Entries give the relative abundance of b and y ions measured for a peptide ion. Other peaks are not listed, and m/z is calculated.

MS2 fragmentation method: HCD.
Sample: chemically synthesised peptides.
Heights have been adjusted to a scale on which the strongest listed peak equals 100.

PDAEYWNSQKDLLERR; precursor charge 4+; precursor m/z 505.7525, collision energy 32
166.1137 / 16 y2++
175.1190 / 23 y1
213.0870 / 45 b2
284.1241 / 23 b3
287.1770 / 2 y4++
331.2201 / 15 y2
343.7190 / 62 y5++
382.2193 / 13 y9+++
401.2325 / 14 y6++
413.1667 / 38 b4
420.2336 / 7 y10+++
465.2800 / 28 y7++
482.2600 / 9 y11+++
529.3093 / 24 y8++
536.6145 / 26 y12+++
572.8253 / 80 y9++
576.2300 / 28 b5
579.6287 / 6 y13+++
603.3077 / 14 y14+++
629.8467 / 100 y10++
641.6500 / 13 y15+++
667.7860 / 3 b11++
686.4308 / 10 y5
722.8864 / 59 y11++
762.3093 / 4 b6
801.4577 / 1 y6
804.4181 / 44 y12++
868.9394 / 16 y13++

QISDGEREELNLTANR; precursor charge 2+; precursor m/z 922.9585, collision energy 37
175.1190 / 25 y1
242.1499 / 5 b2
289.1619 / 5 y2
360.1990 / 7 y3
444.2089 / 4 b4
461.2467 / 8 y4
574.3307 / 8 y5
608.3256 / 19 y10++
636.2968 / 2 b11++
672.8469 / 2 y11++
688.3737 / 12 y6
692.8388 / 9 b12++
701.3577 / 100 y12++
758.8712 / 3 y13++
801.4577 / 14 y7
802.3871 / 2 y14++
858.9292 / 3 y15++
930.5003 / 9 y8
1044.4592 / 2 b9
1059.5430 / 12 y9
1157.5433 / 3 b10
1271.5862 / 4 b11
1384.6703 / 7 b12
1485.7180 / 2 b13
1556.7551 / 2 b14

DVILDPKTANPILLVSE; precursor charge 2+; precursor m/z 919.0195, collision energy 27
148.0604 / 2 y1
215.1026 / 9 b2
235.0925 / 13 y2
328.1867 / 19 b3
334.1609 / 7 y3
441.2708 / 8 b4
447.2449 / 6 y4
534.2902 / 8 b10++
556.2977 / 10 b5
560.3290 / 4 y5
582.8166 / 46 b11++
639.3586 / 86 b12++
695.9006 / 100 b13++
752.4427 / 29 b14++
770.4658 / 3 y7
801.9769 / 5 b15++
845.4929 / 5 b16++
953.5302 / 2 b9
1067.5731 / 23 b10
1277.7100 / 6 b12
1281.7413 / 4 y12
1390.7941 / 4 b13

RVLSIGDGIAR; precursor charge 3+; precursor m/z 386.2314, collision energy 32
175.1190 / 20 y1
246.1561 / 42 y2
256.1768 / 10 b2
359.2401 / 8 y3
369.2609 / 16 b3
416.2616 / 69 y4
456.2929 / 100 b4
531.2885 / 19 y5
569.3770 / 8 b5
588.3100 / 62 y6
626.3984 / 7 b6
701.3940 / 3 y7
741.4254 / 5 b7
798.4468 / 5 b8

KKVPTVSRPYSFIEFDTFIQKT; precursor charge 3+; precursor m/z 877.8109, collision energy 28
129.1022 / 52 b2++
248.1605 / 22 y2
257.1972 / 26 b2
356.2656 / 69 b3
376.2191 / 11 y3
448.7874 / 1 b8++
489.3031 / 6 y4
636.3715 / 2 y5
653.4344 / 1 b6
695.8957 / 1 b12++
737.4192 / 9 y6
752.4377 / 5 b13++
816.9590 / 9 b14++
819.9061 / 2 y13++
852.4462 / 3 y7
868.4325 / 2 y14++
890.4932 / 3 b15++
948.0067 / 11 b16++
998.5306 / 11 b17++
999.5146 / 5 y8
1039.5333 / 3 y17++
1072.0648 / 25 b18++
1090.0571 / 3 y18++
1128.6068 / 23 b19++
1138.5835 / 100 y19++
1188.1177 / 27 y20++
1192.6361 / 16 b20++
1252.1652 / 6 y21++